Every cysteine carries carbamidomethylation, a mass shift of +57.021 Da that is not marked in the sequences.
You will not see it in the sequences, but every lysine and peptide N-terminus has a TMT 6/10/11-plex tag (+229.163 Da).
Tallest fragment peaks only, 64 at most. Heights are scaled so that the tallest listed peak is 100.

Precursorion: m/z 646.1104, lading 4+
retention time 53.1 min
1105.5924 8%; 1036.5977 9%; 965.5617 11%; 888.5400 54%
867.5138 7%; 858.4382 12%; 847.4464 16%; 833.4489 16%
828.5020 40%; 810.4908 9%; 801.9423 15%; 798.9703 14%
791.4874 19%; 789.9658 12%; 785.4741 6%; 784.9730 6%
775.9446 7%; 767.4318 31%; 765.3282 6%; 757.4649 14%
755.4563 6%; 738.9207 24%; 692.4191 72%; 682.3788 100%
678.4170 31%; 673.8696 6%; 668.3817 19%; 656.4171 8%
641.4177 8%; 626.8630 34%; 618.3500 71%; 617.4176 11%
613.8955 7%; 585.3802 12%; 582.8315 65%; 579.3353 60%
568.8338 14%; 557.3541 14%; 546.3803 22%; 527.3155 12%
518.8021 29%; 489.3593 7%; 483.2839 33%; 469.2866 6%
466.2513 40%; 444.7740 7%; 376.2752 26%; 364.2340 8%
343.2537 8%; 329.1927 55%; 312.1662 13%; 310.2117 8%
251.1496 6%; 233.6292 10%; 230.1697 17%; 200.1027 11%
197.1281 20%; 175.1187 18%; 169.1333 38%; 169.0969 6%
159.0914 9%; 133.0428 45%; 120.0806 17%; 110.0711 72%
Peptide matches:
1. ILEATAHAQAQLGCPVIIHPGR (firm)
Cleavages seen: 19 of 21
Taxon: Mus musculus
Order not fixed by the main ion series: L2-E3, P20-G21
Peak identities:
| m/z | ion |
|---|---|
| 110.0711 | imm H |
| 133.0428 | imm C(cam) |
| 169.1333 | int PV-CO |
| 175.1187 | y1 |
| 197.1281 | int PV |
| 200.1027 | int AQ |
| 230.1697 | intact tag |
| 233.6292 | y4^2+ |
| 251.1496 | int IH |
| 310.2117 | int PVI |
| 312.1662 | y3-NH3 |
| 329.1927 | y3 |
| 343.2537 | b1 |
| 364.2340 | int IIH |
| 444.7740 | y8^2+ |
| 466.2513 | y4 |
| 483.2839 | b7^2+ |
| 518.8021 | b8^2+ |
| 579.3353 | y5 |
| 582.8315 | b9^2+ |
| 585.3802 | b3 |
| 618.3500 | b10^2+ |
| 656.4171 | b4 |
| 673.8696 | y12^2+ |
| 682.3788 | b11^2+ |
| 692.4191 | y6 |
| 738.9207 | b12^2+ |
| 757.4649 | b5 |
| 767.4318 | b13^2+ |
| 791.4874 | y7 |
| 810.4908 | b6-H2O |
| 828.5020 | b6 |
| 847.4464 | b14^2+ |
| 888.5400 | y8 |
| 965.5617 | b7 |
| 1036.5977 | b8 |
| 1105.5924 | y10 |

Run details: The analysed material came from Mus musculus. Protein cleavage by trypsin. The measurements used Orbitrap Exploris 240 as the mass spectrometer and HCD for fragmentation.